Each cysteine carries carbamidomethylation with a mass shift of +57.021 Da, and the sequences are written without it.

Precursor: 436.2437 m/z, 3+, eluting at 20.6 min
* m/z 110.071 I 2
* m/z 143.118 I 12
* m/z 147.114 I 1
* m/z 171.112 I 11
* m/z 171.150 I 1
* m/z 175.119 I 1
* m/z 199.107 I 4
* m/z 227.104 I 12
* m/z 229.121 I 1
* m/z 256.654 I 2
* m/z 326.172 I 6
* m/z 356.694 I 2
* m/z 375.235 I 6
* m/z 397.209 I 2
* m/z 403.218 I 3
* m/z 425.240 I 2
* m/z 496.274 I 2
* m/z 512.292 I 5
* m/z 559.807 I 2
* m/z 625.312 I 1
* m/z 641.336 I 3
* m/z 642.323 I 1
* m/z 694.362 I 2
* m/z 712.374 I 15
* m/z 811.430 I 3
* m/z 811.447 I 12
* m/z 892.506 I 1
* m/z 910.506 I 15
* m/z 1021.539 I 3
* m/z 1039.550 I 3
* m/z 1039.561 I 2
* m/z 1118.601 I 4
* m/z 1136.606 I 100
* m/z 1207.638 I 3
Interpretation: VAPEVVAEHTVR [0.99]
Modified residues: none
Theoretical neutral mass: 1305.7041 Da
Precursor mass error: +4.0 ppm
Intensity explained: 96%
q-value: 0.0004
Source protein: Fructose-bisphosphate aldolase, cytoplasmic isozyme (ALDC, O65735)
Location: 239-250
Fragment annotation: 110.071 [immonium H]; 143.118 [a2]; 171.112 [b2]; 175.119 [y1]; 199.107 [internal PE-28]; 227.104 [internal PE]; 256.654 [y4^2]; 326.172 [internal PEV]; 356.694 [y6^2]; 375.235 [y3]; 397.209 [b4]; 403.218 [y11^3]; 425.240 [internal PEVV]; 496.274 [b5]; 512.292 [y4]; 559.807 [y10-18^2]; 641.336 [y5]; 694.362 [y6-18]; 712.374 [y6]; 811.447 [y7]; 892.506 [y8-18]; 910.506 [y8]; 1021.539 [y9-18]; 1039.550 [y9]; 1118.601 [y10-18]; 1136.606 [y10]; 1207.638 [y11]

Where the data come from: Material from Cicer arietinum was analysed. Digestion: trypsin. The instrument was TripleTOF 6600.